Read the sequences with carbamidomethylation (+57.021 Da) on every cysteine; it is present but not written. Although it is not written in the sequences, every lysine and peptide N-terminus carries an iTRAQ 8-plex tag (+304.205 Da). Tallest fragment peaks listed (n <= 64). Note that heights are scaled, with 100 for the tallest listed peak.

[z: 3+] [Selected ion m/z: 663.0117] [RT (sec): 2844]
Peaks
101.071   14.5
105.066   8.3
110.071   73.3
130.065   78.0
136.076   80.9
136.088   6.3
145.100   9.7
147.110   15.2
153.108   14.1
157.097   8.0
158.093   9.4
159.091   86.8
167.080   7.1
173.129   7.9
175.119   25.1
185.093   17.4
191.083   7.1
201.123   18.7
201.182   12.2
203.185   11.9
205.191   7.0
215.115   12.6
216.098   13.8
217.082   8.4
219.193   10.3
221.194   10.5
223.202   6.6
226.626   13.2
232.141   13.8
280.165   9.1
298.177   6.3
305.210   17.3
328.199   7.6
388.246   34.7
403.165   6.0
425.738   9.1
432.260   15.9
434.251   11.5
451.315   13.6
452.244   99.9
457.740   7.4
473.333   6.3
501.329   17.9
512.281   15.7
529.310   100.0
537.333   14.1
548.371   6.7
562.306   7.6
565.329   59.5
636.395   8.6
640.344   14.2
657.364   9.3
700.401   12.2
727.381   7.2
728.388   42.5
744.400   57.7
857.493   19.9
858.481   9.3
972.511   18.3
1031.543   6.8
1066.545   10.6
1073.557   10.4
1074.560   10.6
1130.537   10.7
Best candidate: M[+15.9949]IYWTDISQPSIGR [confident]
PTMs: oxidation on M1 | Molecular formula: C82[13C]7H139N22[15N]O26S | Precursor mass error: -2.8 ppm | Share of listed intensity explained: 68% | Cleavages seen: 12 of 13 | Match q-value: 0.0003 | Precursor neutral mass: 1986.013 Da | Order not fixed by the main ion series: S11-I12
Assigned peaks: 101.071 = Q immonium | 136.076 = Y immonium | 157.097 = internal-PS-CO | 158.093 = y1-NH3 | 159.091 = W immonium | 167.080 = internal-PS-H2O | 173.129 = internal-IS-CO | 175.119 = y1 | 185.093 = internal-PS | 201.123 = internal-IS | 215.115 = y2-NH3 | 216.098 = internal-SQ | 217.082 = internal-TD | 232.141 = y2 | 280.165 = internal-PSI-H2O | 298.177 = internal-PSI | 305.210 = tag ion | 328.199 = y3-NH3 | 432.260 = y4 | 452.244 = b1 | 512.281 = y5-NH3 | 529.310 = y5 | 537.333 = a2 | 565.329 = b2 | 640.344 = y6-NH3 | 657.364 = y6 | 700.401 = a3 | 727.381 = y7-NH3 | 728.388 = b3 | 744.400 = y7 | 857.493 = y8 | 972.511 = y9 | 1066.545 = b6-CH4SO | 1073.557 = y10 | 1074.560 = y10 M+1 | 1130.537 = b6

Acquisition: The sample was taken from Capra hircus. Conditions of this sample: strain: Anhui white goat; material: ovary; itraq mix: prepubertal and pubertal ovaries. enzyme=trypsin. Spectrometer: Q Exactive HF.